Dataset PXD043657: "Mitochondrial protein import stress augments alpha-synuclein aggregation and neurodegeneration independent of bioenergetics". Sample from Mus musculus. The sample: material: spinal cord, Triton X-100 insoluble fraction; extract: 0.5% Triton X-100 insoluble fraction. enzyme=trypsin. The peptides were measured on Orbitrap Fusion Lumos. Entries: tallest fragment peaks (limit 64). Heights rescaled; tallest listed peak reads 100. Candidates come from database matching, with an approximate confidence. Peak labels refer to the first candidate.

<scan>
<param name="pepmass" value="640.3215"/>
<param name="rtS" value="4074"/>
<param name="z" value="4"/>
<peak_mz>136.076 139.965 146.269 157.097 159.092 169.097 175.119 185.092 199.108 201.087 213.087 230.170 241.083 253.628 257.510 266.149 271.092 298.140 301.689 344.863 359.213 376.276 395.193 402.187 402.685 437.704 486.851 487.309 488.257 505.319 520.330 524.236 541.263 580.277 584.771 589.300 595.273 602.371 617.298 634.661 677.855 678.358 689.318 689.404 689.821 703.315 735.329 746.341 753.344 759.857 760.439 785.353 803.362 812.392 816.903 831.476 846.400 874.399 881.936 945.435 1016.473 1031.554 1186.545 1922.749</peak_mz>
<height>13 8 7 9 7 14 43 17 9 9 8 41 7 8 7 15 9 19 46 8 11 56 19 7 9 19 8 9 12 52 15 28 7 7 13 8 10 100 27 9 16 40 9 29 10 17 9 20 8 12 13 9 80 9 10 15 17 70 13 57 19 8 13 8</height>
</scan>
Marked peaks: y1 376.276 | y2 505.319 | y3 602.371 | y3 2+ 301.689 | y4 689.404 | y5 760.439 | y6 831.476 | y11 2+ 677.855 | b1 359.213 | b2 488.257 | b3 617.298 | b4 746.341 | b5 803.362 | b6 874.399 | b7 945.435 | b8 1016.473 | y2-H2O 487.309 | b5-H2O 785.353 | b10-H2O 1186.545 | a3 589.300 | a6 846.400 | internal SP-CO 157.097 | internal PA 169.097 | internal SP 185.092 | internal AE 201.087 | internal PPA 266.149 | internal PAE 298.140 | internal PPAE 395.193 | internal PPAEE 524.236 | internal PPAEEA 595.273 | cleaved tag 230.170
First choice: [+229.1629]-EEEEGAAATSPPAEEAASPEK[+229.1629]
Confidence in the match: 0.99
Elemental formula: C102[13C]8H174N24[15N]2O43; Calculated monoisotopic mass: 2557.2437 Da; Share of listed intensity explained: 69%; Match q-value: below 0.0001; Protein match: Neurofilament heavy polypeptide (Nefh, P19246); Position in protein: 491-511; Protein's organism: Mus musculus; Precursor neutral mass: 2557.257 Da; Order not shown by the fragments: T9-S10, P11-E15